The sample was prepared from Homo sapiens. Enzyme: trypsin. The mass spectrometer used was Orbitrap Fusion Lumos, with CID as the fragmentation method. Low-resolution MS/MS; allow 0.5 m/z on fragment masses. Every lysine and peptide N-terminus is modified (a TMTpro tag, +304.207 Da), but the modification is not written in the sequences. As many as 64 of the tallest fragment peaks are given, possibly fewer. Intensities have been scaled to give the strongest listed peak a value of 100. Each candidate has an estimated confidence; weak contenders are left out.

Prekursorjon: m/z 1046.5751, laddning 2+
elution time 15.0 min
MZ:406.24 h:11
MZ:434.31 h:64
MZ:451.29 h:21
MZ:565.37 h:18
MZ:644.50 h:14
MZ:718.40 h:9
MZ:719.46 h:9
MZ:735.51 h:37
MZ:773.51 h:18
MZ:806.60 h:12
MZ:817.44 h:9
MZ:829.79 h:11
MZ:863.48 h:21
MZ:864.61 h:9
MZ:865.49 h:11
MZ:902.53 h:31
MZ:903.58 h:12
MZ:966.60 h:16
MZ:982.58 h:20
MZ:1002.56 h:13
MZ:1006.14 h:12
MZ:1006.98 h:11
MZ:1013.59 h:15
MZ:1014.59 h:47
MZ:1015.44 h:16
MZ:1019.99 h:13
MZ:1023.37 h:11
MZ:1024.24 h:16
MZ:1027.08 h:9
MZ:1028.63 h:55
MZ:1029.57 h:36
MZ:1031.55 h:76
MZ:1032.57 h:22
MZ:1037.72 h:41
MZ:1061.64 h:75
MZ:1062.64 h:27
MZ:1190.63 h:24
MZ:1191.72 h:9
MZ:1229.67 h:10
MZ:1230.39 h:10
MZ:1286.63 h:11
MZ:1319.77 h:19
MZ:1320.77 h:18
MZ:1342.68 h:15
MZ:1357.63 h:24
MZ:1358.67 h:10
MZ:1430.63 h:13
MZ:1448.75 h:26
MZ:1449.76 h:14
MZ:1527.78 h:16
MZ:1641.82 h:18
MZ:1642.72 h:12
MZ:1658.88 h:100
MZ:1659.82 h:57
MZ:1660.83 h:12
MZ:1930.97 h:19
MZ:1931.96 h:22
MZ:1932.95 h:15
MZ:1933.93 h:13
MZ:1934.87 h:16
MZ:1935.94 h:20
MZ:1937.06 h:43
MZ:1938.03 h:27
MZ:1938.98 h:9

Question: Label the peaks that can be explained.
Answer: 451.29 y_1, 565.37 y_2, 735.51 y_4, 806.60 y_5, 863.48 y_6, 1061.64 y_8, 1190.63 y_9, 1319.77 y_10, 1448.75 y_11, 1658.88 y_13, 434.31 b_1, 644.50 b_3, 773.51 b_4, 902.53 b_5, 1031.55 b_6, 1229.67 b_8, 1286.63 b_9, 1357.63 b_10, 1527.78 b_12, 1641.82 b_13, 718.40 y_4-NH3, 1013.59 b_6-H2O, 406.24 a_1, 1037.72 precursor-H2O(2+), 864.61 y_6+i, 903.58 b_5+i, 1032.57 b_6+i, 1062.64 y_8+i, 1191.72 y_9+i, 1320.77 y_10+i, 1358.67 b_10+i, 1449.76 y_11+i, 1642.72 b_13+i, 1659.82 y_13+i

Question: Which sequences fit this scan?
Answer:
  EPIEEEPTGAGLNK, probability 0.99

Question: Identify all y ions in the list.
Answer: y1, y2, y4, y5, y6, y8, y9, y10, y11 and y13.

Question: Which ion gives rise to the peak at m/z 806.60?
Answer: The peak at m/z 806.60 is the ion y_5, which here means the last 5 residues (AGLNK), charge 1+.

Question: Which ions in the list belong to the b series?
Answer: b1, b3, b4, b5, b6, b8, b9, b10, b12 and b13.